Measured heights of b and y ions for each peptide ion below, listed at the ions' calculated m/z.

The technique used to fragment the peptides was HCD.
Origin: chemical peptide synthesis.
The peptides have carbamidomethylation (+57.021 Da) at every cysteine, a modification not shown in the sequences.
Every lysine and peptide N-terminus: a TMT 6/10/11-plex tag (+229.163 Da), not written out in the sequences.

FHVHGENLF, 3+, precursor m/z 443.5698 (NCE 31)
<peaks>
(166.086,0.42) y1
(257.652,0.01) b2++
(279.170,0.03) y2
(375.716,0.22) b4++
(377.239,0.07) b1
(404.227,0.19) b5++
(468.748,0.38) b6++
(514.298,0.33) b2
(525.770,1.00) b7++
(582.312,0.07) b8++
(613.366,0.47) b3
(750.425,0.11) b4
</peaks>

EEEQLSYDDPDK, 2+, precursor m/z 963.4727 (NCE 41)
<peaks>
(359.213,0.40) b1
(376.276,1.00) y1
(488.255,0.42) b2
(491.303,0.10) y2
(588.355,0.95) y3
(617.298,0.64) b3
(703.382,0.08) y4
(745.357,0.62) b4
(858.441,0.18) b5
(945.473,0.24) b6
(1068.505,0.04) y7
(1223.563,0.07) b8
(1338.590,0.04) b9
</peaks>

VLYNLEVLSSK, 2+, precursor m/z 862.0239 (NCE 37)
<peaks>
(329.239,1.00) b1
(376.276,0.29) y1
(442.323,0.77) b2
(463.308,0.32) y2
(550.340,0.60) y3
(605.386,0.39) b3
(663.424,0.51) y4
(719.429,0.48) b4
(762.492,0.36) y5
(832.513,0.27) b5
(891.535,0.32) y6
(961.556,0.57) b6
(1004.619,0.19) y7
(1060.624,0.32) b7
(1118.662,0.23) y8
(1173.708,0.18) b8
(1260.740,0.06) b9
(1281.725,0.23) y9
(1347.772,0.01) b10
(1394.809,0.21) y10
</peaks>

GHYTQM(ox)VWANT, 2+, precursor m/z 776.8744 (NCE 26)
<peaks>
(234.108,0.11) y2
(305.146,0.03) y3
(408.714,0.09) b5++
(482.231,0.60) b6++
(491.225,0.13) y4
(531.766,1.00) b7++
(624.805,0.48) b8++
(660.324,0.74) b9++
(688.362,0.14) b4
(717.345,0.31) b10++
(816.420,0.18) b5
(963.456,0.20) b6
(1062.524,0.44) b7
(1248.603,0.10) b8
(1319.640,0.09) b9
</peaks>

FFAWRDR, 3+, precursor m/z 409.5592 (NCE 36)
<peaks>
(175.119,1.00) y1
(290.146,0.33) y2
(316.667,0.07) y4++
(352.185,0.08) y5++
(377.239,0.98) b1
(425.720,0.27) y6++
(469.266,0.06) b5++
(524.307,0.77) b2
(526.779,0.10) b6++
(595.344,0.46) b3
(703.363,0.03) y5
(850.432,0.04) y6
</peaks>

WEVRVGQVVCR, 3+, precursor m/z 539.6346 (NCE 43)
<peaks>
(175.119,1.00) y1
(335.150,0.20) y2
(400.734,0.15) b4++
(416.250,0.31) b1
(434.218,0.24) y3
(450.269,0.01) b5++
(478.779,0.10) b6++
(533.286,0.21) y4
(536.806,0.43) y9++
(542.809,0.51) b7++
(545.292,0.79) b2
(592.343,0.18) b8++
(601.327,0.06) y10++
(641.877,0.05) b9++
(644.361,0.17) b3
(718.366,0.39) y6
(817.435,0.20) y7
(1084.610,0.02) b7
</peaks>

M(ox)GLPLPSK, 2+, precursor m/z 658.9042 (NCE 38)
<peaks>
(376.276,0.20) y1
(377.206,0.08) b1
(434.227,0.12) b2
(463.308,0.05) y2
(547.311,0.23) b3
(560.361,1.00) y3
(644.364,0.02) b4
(673.445,0.07) y4
(757.448,0.05) b5
(770.497,0.60) y5
(883.581,0.02) y6
(940.603,0.08) y7
</peaks>

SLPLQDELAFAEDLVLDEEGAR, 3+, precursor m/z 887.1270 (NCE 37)
<peaks>
(175.119,0.24) y1
(303.178,0.29) y3
(430.286,0.70) b2
(432.220,0.25) y4
(561.263,0.40) y5
(640.423,0.70) b4
(676.290,0.29) y6
(768.482,0.49) b5
(789.374,0.50) y7
(883.509,0.29) b6
(888.442,0.54) y8
(1001.526,0.32) y9
(1012.551,1.00) b7
(1116.553,0.28) y10
(1125.635,0.26) b8
(1196.672,0.37) b9
(1245.596,0.36) y11
(1316.633,0.38) y12
(1463.701,0.23) y13
(1534.738,0.15) y14
</peaks>

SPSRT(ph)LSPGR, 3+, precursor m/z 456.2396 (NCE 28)
<peaks>
(175.119,0.41) y1
(317.202,0.09) b1
(329.193,1.00) y3
(414.255,0.08) b2
(416.225,0.51) y4
(419.705,0.67) b5++
(501.287,0.14) b3
(519.763,0.14) b7++
(529.309,0.63) y5
(596.800,0.19) b9++
</peaks>

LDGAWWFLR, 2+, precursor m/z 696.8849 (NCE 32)
<peaks>
(175.119,0.86) y1
(288.203,0.07) y2
(343.254,0.34) b1
(435.271,0.07) y3
(458.281,1.00) b2
(515.303,0.09) b3
(586.340,0.29) b4
(621.351,0.09) y4
(772.419,0.72) b5
(807.430,0.08) y5
(878.467,0.06) y6
(935.489,1.00) y7
(958.498,0.57) b6
(1050.516,0.40) y8
(1105.567,0.48) b7
(1218.651,0.26) b8
</peaks>

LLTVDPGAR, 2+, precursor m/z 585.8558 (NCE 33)
<peaks>
(175.119,0.03) y1
(343.254,0.05) b1
(400.230,1.00) y4
(456.338,0.04) b2
(557.386,0.03) b3
(656.454,0.02) b4
(771.481,0.58) b5
(828.457,0.01) y8
</peaks>

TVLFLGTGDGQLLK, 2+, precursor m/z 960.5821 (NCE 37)
<peaks>
(331.218,0.66) b1
(376.276,0.75) y1
(430.286,0.87) b2
(489.360,0.37) y2
(543.370,1.00) b3
(602.444,0.23) y3
(690.439,0.73) b4
(730.502,0.05) y4
(787.524,0.51) y5
(803.523,0.30) b5
(860.544,0.14) b6
(902.551,0.06) y6
(959.572,0.14) y7
(961.592,0.31) b7
(1018.613,0.02) b8
(1060.620,0.08) y8
(1117.641,0.29) y9
(1133.640,0.12) b9
(1190.662,0.03) b10
(1230.725,0.13) y10
(1318.720,0.07) b11
(1377.794,0.10) y11
(1431.804,0.04) b12
(1490.878,0.05) y12
(1544.889,0.02) b13
(1589.946,0.02) y13
</peaks>

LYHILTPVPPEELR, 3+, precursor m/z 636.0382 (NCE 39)
<peaks>
(175.119,0.09) y1
(288.203,0.16) y2
(322.192,0.83) b3++
(343.254,0.15) b1
(370.701,0.38) y6++
(378.734,0.27) b4++
(417.246,0.07) y3
(435.276,0.12) b5++
(485.800,0.04) b6++
(506.318,0.57) b2
(534.326,0.04) b7++
(546.288,0.03) y4
(643.377,1.00) b3
(740.394,0.58) y6
(756.461,0.16) b4
(839.462,0.05) y7
(869.545,0.09) b5
(936.515,0.43) y8
(970.592,0.02) b6
(1037.563,0.10) y9
(1150.647,0.06) y10
</peaks>